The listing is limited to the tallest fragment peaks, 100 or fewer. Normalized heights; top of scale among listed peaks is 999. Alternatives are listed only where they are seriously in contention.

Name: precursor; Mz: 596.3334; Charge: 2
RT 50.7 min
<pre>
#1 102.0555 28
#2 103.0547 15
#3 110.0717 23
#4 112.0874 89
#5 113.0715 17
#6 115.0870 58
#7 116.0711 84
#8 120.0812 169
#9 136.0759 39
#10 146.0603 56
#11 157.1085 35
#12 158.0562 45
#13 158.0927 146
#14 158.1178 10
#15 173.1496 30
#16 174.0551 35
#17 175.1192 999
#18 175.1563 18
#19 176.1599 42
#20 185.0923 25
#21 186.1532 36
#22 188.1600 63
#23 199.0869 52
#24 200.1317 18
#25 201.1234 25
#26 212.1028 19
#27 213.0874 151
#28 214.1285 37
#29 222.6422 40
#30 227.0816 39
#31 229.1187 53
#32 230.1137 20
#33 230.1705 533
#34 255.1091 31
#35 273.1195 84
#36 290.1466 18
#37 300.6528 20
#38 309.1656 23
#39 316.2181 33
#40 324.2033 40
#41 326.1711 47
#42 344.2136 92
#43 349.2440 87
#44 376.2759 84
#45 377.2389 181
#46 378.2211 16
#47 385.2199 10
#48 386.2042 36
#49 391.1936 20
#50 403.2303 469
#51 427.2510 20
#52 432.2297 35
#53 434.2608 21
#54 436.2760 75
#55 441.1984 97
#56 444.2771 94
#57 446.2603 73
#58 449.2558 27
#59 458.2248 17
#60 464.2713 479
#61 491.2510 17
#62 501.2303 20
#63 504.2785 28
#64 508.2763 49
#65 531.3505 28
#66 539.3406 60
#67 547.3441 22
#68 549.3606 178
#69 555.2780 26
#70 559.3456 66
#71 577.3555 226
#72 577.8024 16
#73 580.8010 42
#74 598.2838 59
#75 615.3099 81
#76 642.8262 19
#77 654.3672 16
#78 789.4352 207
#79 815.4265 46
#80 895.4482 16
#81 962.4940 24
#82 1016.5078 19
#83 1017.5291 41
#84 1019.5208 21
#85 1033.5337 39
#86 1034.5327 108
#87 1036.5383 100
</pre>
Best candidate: [+229.1629]-FSIPDLDR
Reliability: firm, 99%
Modifications: a TMT 6/10/11-plex tag on the N-terminus
Formula: C51[13C]4H87N12[15N]O16
Theoretical neutral mass: 1190.6498 Da
Precursor mass error: +2.0 ppm
Intensity explained: 69%
Explained peaks:
175.12 y1
230.17 cleaved tag
464.27 b2
403.23 y3
577.36 b3
789.44 b5
377.24 b1
549.36 a3
120.08 imm. F
213.09 int PD
158.09 y1-NH3
441.20 int PDLD
112.09 imm. R-NH3
349.24 a1
273.12 y2-NH3
615.31 y5
436.28 a2
446.26 b2-H2O
559.35 b3-H2O
598.28 y5-NH3
229.12 int DL
326.17 int IPD
815.43 y7
386.20 y3-NH3
157.11 y1-H2O
201.12 int SI
185.09 int PD-CO
501.23 y4-NH3
290.15 y2
385.22 y3-H2O

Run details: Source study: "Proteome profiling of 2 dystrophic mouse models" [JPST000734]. The sample was taken from Mus musculus. Recorded for this sample: strain: C57BL/6 background; material: tibialis anterior muscle; health: mixed: healthy and Duchenne muscular dystrophy models; time: 80 weeks of age; multiplexed genotypes: wild type, mdx, mdx52 (3 mice each); fraction: IEF fraction 31. The proteins underwent trypsin digestion. Fragmentation was carried out by HCD, with Q Exactive as the instrument.